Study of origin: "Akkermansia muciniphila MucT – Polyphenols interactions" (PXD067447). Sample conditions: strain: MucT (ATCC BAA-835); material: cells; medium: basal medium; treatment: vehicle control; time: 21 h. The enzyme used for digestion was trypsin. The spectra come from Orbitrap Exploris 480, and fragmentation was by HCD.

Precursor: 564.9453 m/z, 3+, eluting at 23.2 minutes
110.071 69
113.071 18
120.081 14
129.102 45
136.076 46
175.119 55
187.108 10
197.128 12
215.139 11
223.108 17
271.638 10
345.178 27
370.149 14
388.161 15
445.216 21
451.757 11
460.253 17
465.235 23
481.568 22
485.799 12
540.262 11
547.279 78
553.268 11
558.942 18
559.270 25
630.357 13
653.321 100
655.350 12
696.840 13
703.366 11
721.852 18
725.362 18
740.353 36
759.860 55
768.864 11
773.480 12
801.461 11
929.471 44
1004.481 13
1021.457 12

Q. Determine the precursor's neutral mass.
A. 1691.814 Da, where the mass equals 3 times (m/z − 1.00728).

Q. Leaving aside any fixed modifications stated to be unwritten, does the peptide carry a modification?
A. No.

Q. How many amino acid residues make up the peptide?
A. 15 residues.

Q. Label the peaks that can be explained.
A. 175.119 y1, 345.178 y5++, 653.321 y11++, 696.840 y12++, 740.353 y13++, 445.216 b5, 271.638 b6++, 655.350 b7, 1004.481 b10, 759.860 b14++, 1021.457 y8-NH3, 725.362 b8-NH3, 558.942 prec-H2O+++, 559.270 prec-NH3+++, 120.081 immonium F

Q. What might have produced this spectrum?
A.
1) GRSSGPISFDRGWDR, probability 0.99